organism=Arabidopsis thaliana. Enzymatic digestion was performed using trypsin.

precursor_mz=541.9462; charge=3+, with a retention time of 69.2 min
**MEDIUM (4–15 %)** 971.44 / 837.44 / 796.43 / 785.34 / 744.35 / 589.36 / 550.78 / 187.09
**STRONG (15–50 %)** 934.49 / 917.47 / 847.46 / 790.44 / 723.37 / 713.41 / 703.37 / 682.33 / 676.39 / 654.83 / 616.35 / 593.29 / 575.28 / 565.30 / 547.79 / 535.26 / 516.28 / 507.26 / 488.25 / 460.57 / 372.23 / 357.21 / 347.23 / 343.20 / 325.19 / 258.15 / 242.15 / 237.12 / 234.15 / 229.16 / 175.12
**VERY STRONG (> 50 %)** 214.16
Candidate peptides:
1. [Carbamidomethyl]-ALTYSPSGNSELLSK: 0.70
Peak identities: 214.16 a2, 234.15 y2, 676.39 y6, 516.28 y10^2, 847.46 y8, 242.15 b2, 575.28 b5-18, 488.25 b4-18, 934.49 y9, 325.19 b3-18, 790.44 y7, 343.20 b3, 565.30 a5, 347.23 y3, 593.29 b5, 550.78 y11-18^2, 589.36 y5